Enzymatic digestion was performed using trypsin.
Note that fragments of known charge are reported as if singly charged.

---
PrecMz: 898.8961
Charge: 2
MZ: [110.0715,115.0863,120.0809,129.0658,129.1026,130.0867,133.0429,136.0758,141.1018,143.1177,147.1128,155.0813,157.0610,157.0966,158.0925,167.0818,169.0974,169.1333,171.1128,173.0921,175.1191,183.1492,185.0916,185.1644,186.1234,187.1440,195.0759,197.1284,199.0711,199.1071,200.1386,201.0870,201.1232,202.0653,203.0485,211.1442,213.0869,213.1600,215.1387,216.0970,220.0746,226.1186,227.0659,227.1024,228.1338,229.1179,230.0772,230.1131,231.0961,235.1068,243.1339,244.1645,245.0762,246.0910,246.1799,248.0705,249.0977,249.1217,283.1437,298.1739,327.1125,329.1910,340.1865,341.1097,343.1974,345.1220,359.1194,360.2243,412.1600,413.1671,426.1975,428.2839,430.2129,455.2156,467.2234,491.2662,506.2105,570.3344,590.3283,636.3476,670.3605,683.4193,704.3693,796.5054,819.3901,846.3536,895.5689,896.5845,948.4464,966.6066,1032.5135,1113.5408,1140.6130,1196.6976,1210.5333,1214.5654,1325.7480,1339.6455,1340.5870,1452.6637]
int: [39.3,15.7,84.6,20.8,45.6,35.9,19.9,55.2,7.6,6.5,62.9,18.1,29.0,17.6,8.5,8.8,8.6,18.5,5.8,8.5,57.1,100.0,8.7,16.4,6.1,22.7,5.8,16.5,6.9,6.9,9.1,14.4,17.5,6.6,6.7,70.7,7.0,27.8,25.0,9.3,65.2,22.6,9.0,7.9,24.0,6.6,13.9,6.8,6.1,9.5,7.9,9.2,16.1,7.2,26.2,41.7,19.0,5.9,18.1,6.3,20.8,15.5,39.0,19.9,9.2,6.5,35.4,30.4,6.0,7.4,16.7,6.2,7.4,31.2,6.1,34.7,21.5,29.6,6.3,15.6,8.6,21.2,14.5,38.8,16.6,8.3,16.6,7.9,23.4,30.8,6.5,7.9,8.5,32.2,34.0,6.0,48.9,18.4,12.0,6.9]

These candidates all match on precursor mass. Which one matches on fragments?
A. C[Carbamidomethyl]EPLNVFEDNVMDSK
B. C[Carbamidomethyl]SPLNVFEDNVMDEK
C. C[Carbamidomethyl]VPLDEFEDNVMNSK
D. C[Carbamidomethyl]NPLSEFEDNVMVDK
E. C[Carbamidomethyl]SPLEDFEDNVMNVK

E, namely C[Carbamidomethyl]SPLEDFEDNVMNVK. Matches among the b and y ions: 1 for A, 4 for B, 1 for C, 1 for D and 12 for E.

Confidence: 0.99
Matched peaks: 147.1128 is y1, 246.1799 is y2, 360.2243 is y3, 491.2662 is y4, 590.3283 is y5, 704.3693 is y6, 819.3901 is y7, 948.4464 is y8, 1210.5333 is y10, 1452.6637 is y12, 248.0705 is b2, 345.1220 is b3, 129.1026 is y1-H2O, 130.0867 is y1-NH3, 343.1974 is y3-NH3, 327.1125 is b3-H2O, 133.0429 is a1, 220.0746 is a2, 298.1739 is internal-SPL, 340.1865 is internal-PLE, 341.1097 is internal-EDN-H2O, 359.1194 is internal-EDN, 455.2156 is internal-PLED, 120.0809 is immonium F